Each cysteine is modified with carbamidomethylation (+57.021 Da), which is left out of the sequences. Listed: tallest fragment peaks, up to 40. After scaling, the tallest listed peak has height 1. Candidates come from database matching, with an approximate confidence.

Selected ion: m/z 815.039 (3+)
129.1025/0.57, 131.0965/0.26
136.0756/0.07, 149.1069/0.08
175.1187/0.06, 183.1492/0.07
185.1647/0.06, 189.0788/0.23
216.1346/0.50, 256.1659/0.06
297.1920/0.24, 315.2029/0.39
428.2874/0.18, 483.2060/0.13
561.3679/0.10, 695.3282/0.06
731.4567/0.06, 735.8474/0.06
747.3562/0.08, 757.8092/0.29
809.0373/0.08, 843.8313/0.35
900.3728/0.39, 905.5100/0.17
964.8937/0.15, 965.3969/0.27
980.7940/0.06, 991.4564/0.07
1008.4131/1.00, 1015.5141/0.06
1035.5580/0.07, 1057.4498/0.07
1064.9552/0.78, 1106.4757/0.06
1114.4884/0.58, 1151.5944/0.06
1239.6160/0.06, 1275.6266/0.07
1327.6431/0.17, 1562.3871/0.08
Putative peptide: none found

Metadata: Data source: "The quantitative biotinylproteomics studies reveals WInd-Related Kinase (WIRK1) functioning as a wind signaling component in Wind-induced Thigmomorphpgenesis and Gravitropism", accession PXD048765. Material from Arabidopsis thaliana was analysed. Spectra were acquired on Orbitrap Fusion Lumos.